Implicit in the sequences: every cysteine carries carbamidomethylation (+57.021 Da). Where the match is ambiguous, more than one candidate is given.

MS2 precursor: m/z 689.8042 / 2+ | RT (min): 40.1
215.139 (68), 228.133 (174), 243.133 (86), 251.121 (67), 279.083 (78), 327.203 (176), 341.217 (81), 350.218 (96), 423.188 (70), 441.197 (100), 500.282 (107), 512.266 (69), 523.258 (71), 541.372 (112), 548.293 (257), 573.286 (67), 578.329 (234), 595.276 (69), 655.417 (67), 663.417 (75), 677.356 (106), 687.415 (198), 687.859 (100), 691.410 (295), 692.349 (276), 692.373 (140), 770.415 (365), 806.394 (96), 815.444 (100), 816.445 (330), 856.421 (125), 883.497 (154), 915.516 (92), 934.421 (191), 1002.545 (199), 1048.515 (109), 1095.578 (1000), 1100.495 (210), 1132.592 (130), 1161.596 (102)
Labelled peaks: 856.421 y7; 1100.495 y9; 251.121 a2
Candidates, best first:
* FMDEYQAIM[+15.9949]SK [60%]
Measured neutral mass: 1377.594 Da

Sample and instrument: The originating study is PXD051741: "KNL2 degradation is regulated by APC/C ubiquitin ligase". The sample under study is from Arabidopsis thaliana. Protease for the digest: trypsin. Measured on maXis.